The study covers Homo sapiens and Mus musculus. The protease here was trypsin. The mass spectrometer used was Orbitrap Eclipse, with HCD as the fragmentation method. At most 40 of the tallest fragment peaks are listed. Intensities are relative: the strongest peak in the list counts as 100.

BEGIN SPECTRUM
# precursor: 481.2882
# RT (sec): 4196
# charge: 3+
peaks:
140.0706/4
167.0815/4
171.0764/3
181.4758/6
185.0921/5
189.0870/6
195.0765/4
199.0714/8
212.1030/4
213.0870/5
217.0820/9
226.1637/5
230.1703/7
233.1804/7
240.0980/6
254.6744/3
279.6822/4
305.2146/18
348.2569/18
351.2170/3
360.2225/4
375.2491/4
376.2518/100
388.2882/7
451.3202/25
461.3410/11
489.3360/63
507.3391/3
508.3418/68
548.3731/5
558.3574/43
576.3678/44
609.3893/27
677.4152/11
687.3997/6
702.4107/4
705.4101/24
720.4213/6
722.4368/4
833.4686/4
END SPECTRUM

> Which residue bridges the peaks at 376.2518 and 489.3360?
Gap: 113.0842 | Match: leucine or isoleucine (L/I) | Residue mass: 113.0841

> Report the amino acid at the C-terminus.
Residue: lysine (K).

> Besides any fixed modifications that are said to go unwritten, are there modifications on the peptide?
Yes, the peptide is modified: a TMTpro tag on the N-terminus and a TMTpro tag on K8.

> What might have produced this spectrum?
1. [TMTpro]-AISEQTGK[TMTpro], probability 99%

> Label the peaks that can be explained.
y1 451.3202
y1^2+ 226.1637
y2 508.3418
y2^2+ 254.6744
y3 609.3893
b1 376.2518
b2 489.3360
b3 576.3678
b4 705.4101
b5 833.4686
y4-NH3 720.4213
y4-H2O^2+ 360.2225
b3-H2O 558.3574
b4-H2O 687.3997
a1 348.2569
a2 461.3410
a3 548.3731
a4 677.4152
int. SE-CO 189.0870
int. SE-H2O 199.0714
int. SE 217.0820
whole tag 305.2146

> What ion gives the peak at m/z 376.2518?
The ion at m/z 376.2518 is b1, corresponding to the first residue (A), charge 1+.

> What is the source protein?
ATP-citrate synthase (ACLY, P53396, Homo sapiens), residues 5 to 12 (not unique: other genes encoding it, 1).

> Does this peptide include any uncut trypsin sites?
Missed cleavages: none.

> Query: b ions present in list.
b1, b2, b3, b4 and b5.